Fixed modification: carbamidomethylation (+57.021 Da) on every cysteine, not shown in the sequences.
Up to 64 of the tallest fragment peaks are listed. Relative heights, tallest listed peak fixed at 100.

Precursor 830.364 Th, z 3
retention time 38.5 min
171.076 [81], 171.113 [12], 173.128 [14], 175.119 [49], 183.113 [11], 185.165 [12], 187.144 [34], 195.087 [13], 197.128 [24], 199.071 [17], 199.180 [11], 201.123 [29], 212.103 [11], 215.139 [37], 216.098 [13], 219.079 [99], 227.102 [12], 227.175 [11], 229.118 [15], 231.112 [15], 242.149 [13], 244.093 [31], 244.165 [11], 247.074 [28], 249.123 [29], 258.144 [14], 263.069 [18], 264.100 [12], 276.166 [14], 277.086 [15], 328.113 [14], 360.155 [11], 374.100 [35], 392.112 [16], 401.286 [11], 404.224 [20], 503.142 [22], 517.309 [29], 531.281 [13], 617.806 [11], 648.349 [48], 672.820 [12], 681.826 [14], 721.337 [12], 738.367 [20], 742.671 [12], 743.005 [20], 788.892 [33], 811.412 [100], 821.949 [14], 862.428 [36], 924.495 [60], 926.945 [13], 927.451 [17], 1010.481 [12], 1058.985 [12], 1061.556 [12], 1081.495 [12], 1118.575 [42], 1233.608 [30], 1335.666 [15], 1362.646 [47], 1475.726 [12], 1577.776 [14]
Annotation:
175.12	y1
276.17	y2
404.22	y3
517.31	y4
648.35	y5
811.41	y6
924.50	y7
1061.56	y8
531.28	y8^2+
1118.58	y9
1233.61	y10
1362.65	y11
681.83	y11^2+
1475.73	y12
738.37	y12^2+
788.89	y13^2+
862.43	y14^2+
926.95	y15^2+
247.07	b2
672.82	y11-H2O^2+
219.08	a2
187.14	internal TI-CO
195.09	internal GH
197.13	internal TI-H2O
215.14	internal TI
216.10	internal QD-CO
231.11	internal FT-H2O
242.15	internal LQ
244.09	internal QD
249.12	internal FT
263.07	internal DM(ox)
277.09	internal M(ox)E
374.10	internal DM(ox)E-H2O
392.11	internal DM(ox)E
927.45	y15^2+ 13C
Peptide candidates:
  DMQDM(ox)EFTIEDGHLYMLQTR	about even, 60%
  DM(ox)QDMEFTIEDGHLYMLQTR	about even, 40%
The doubt is over which residue is modified.
Neutral mass: 2488.070 Da

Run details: The protease here was trypsin. Fragmentation: HCD; instrument: Q Exactive.